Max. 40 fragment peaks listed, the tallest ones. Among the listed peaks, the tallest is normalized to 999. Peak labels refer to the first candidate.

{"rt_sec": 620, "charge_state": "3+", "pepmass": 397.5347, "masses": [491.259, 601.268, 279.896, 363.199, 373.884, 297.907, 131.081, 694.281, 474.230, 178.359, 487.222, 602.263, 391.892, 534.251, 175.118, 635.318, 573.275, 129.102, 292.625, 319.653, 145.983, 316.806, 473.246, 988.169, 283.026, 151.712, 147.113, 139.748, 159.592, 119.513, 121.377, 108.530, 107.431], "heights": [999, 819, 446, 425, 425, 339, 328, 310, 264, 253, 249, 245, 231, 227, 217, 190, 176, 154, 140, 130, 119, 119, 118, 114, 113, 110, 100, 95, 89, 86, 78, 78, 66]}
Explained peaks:
ion	m/z
y4	491.259
b5	601.268
y3	363.199
y8 2+	474.230
b4	487.222
y1	175.118
a5	573.275
b5-NH3 2+	292.625
y4-H2O	473.246
Peptide call: SRENNVQSTR (99%)
Mods: none
Elemental formula: C45H79N19O19
Calculated mass: 1189.5800 Da
Precursor error: +1.9 ppm
Protein match: Inner membrane protein (VC_0153, Q9KVJ1)
Taxon: Vibrio cholerae

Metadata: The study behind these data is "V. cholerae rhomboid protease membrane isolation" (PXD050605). Sample: Vibrio cholerae O1 biovar El Tor str. N16961. Sample details: strain: N16961; material: membrane fraction; fraction: gel band 10. Peptides were generated by digestion with trypsin. Data acquired on Orbitrap Fusion Lumos.